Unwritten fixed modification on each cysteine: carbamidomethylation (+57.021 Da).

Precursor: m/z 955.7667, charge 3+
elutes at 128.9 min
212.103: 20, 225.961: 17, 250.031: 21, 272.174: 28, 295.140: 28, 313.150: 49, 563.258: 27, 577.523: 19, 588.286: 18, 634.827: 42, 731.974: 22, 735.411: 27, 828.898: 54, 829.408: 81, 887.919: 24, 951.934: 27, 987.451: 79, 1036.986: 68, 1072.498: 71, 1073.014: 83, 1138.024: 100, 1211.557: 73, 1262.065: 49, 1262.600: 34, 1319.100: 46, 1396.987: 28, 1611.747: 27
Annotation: {"y2": 272.174, "y11 2+": 634.827, "y14 2+": 828.898, "y16 2+": 951.934, "y17 2+": 987.451, "y18 2+": 1036.986, "y19 2+": 1072.498, "y20 2+": 1138.024, "y21 2+": 1211.557, "y23 2+": 1319.100, "int. PN": 212.103, "int. PNT-H2O": 295.140, "int. PNT": 313.150, "y14 2+ isotope": 829.408}
ID: MPNTFMAVAMDLCDRDSPFGSIHPR
Certainty: 90%
Lower-ranked matches: none close
Molecular formula: C122H189N35O37S4
Precursor mass error: -2.9 ppm
Share of listed intensity explained: 66%
Protein: Sialate O-acetylesterase (SIAE, Q9HAT2)
Protein positions: 355-379
Precursor neutral mass: 2864.278 Da
Stretches of unproven order: M1-P2, N3-T4, M10-D11, L12-D14, R15-H23, P24-R25

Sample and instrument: The biological material was derived from Homo sapiens. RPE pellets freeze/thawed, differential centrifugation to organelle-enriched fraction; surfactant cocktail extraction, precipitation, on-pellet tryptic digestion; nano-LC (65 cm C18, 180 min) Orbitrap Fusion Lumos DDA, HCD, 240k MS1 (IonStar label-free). Enzyme used for proteolysis: trypsin. Mass spectrometer: Orbitrap Fusion Lumos.